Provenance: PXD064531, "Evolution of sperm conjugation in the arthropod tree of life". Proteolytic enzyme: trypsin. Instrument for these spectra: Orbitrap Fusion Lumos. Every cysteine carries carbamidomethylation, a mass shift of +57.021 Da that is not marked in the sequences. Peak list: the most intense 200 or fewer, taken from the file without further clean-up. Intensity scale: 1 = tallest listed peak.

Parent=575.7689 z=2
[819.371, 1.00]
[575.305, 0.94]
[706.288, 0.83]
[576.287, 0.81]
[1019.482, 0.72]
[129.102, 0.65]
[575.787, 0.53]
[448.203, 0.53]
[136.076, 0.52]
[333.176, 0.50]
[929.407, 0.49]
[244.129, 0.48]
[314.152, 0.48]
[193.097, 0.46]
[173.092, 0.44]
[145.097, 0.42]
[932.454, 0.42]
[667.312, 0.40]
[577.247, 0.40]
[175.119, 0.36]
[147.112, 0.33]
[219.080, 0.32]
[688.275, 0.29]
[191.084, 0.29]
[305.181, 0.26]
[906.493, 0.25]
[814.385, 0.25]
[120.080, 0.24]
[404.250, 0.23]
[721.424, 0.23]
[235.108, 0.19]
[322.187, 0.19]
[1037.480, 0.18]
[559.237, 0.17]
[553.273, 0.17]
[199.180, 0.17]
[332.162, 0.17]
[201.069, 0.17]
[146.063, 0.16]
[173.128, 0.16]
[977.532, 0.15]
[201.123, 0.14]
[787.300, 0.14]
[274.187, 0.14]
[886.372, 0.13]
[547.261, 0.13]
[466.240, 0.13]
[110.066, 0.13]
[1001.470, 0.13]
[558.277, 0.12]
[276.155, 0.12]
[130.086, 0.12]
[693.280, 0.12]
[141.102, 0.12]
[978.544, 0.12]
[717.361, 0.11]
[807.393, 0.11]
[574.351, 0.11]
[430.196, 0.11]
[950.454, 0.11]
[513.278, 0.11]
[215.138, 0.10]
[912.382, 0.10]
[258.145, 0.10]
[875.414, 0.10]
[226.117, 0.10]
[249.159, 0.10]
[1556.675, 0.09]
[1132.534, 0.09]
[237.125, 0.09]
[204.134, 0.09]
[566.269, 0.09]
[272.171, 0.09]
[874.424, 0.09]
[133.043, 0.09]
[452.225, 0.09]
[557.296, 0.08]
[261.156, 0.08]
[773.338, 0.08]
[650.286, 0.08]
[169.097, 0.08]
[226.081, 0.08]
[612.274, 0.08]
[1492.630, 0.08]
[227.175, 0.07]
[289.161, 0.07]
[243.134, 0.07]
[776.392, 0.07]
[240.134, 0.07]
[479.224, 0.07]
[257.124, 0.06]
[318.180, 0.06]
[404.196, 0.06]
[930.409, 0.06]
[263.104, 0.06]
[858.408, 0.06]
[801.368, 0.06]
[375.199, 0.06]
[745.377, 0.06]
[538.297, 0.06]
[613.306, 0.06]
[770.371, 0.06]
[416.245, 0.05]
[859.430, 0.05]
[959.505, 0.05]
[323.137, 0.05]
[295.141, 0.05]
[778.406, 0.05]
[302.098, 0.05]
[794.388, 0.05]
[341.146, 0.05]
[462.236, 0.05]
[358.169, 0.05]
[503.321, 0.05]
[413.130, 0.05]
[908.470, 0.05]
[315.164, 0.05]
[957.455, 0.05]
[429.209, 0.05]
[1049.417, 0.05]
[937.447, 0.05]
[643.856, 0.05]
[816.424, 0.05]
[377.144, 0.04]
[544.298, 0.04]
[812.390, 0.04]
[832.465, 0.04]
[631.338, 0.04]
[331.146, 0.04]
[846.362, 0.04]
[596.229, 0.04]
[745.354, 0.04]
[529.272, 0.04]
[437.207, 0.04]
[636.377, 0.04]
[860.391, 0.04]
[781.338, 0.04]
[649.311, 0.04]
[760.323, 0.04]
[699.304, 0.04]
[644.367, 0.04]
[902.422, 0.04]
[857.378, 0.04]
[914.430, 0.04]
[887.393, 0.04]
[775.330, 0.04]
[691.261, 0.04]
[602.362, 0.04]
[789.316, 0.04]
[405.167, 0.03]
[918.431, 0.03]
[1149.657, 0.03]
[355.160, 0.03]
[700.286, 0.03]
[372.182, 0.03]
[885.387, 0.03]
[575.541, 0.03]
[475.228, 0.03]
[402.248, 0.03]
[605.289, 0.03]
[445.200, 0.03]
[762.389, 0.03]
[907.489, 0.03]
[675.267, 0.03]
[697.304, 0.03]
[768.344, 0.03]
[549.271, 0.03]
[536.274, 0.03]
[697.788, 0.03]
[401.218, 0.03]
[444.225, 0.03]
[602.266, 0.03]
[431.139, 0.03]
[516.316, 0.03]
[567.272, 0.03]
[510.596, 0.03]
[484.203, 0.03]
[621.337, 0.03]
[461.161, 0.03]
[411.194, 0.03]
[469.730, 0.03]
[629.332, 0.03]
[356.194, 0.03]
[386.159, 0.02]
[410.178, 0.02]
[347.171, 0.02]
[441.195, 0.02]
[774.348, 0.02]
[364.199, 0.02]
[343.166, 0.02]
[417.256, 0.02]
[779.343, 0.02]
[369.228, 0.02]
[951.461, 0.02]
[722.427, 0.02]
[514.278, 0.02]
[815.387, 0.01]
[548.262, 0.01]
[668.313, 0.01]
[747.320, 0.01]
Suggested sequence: MSLIEEDGEK (near certain)
PTMs: none
Formula: C47H79N11O20S
Precursor mass error: +0.8 ppm
Share of listed intensity explained: 31%
Bond coverage: 8 of 9
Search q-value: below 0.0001
Identified fragments: 819.371 y7 | 706.288 y6 | 1019.482 y9 | 129.102 y1-H2O | 448.203 y4 | 333.176 y3 | 314.152 b3-H2O | 932.454 y8 | 147.112 y1 | 219.080 b2 | 688.275 y6-H2O | 191.084 a2 | 559.237 y5-H2O | 332.162 b3 | 201.069 b2-H2O | 1001.470 y9-H2O | 276.155 y2 | 130.086 y1-NH3 | 430.196 y4-H2O | 258.145 y2-H2O | 801.368 y7-H2O | 302.098 EDG internal | 315.164 y3-H2O | 431.139 EEDG internal